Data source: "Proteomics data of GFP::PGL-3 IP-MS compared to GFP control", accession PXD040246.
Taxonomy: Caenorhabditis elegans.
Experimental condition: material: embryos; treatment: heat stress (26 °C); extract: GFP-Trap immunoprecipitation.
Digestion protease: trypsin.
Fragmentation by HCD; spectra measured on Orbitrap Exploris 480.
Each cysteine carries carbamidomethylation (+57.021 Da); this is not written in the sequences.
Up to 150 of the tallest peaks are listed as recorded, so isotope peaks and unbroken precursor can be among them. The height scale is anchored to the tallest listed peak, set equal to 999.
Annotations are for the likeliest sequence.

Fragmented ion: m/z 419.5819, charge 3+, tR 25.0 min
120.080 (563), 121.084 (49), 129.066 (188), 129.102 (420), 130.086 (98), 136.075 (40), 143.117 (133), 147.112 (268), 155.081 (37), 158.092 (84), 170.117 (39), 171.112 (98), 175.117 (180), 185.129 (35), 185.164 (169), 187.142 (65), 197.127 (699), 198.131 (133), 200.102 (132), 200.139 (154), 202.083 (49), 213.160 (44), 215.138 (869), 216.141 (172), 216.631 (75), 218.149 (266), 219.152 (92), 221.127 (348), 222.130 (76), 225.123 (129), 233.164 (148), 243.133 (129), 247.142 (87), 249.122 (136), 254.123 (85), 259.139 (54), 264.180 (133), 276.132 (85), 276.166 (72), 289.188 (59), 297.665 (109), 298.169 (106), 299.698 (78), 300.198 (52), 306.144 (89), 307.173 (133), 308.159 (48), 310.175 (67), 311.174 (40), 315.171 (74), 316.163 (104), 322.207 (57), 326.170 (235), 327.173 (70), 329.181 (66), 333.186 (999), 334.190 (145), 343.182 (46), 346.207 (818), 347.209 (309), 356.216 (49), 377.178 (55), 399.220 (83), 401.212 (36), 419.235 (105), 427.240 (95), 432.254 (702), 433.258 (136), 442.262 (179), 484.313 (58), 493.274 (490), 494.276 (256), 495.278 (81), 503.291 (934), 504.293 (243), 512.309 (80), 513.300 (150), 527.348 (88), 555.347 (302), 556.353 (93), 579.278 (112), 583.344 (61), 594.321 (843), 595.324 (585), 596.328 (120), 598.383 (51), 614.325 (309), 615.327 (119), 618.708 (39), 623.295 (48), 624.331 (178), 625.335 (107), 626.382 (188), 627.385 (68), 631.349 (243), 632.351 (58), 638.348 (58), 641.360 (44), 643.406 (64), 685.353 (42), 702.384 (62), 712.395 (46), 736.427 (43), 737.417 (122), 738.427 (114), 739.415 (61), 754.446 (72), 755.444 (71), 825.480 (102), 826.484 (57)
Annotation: 175.117 (y1 +R), 276.166 (y2 +T), 333.186 (y3 +G), 432.254 (y4 +V), 216.631 (y4 2+), 503.291 (y5 +A), 631.349 (y6 +Q), 702.384 (y7 +A), 200.139 (b2 +AK), 329.181 (b3 +E), 442.262 (b4 +L), 555.347 (b5 +L), 626.382 (b6 +A), 754.446 (b7 +Q), 825.480 (b8 +A), 158.092 (y1-NH3), 259.139 (y2-NH3), 316.163 (y3-NH3), 614.325 (y6-NH3), 307.173 (y6-H2O 2+), 685.353 (y7-NH3), 343.182 (y7-NH3 2+), 311.174 (b3-H2O), 736.427 (b7-H2O), 737.417 (b7-NH3), 527.348 (a5), 356.216 (int(ELL)), 484.313 (int(KELL)), 334.190 (y3 13C), 433.258 (y4 13C), 504.293 (y5 13C), 556.353 (b5 13C), 615.327 (y6-NH3 13C), 627.385 (b6 13C), 632.351 (y6 13C), 738.427 (b7-NH3 13C), 755.444 (b7 13C), 826.484 (b8 13C)
First choice: AKELLAQAVGTR (99%)
Modified residues: none; Formula: C54H97N17O17; Monoisotopic mass: 1255.7248 Da; Precursor mass error: -0.8 ppm; Backbone bonds with an ion: 10 of 11; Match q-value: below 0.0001; Protein: Eukaryotic translation initiation factor 3 subunit C (eif-3.C, O02328); Residues: 600-611; Organism: Caenorhabditis elegans; Precursor neutral mass: 1255.724 Da; Stretches of unproven order: A1-K2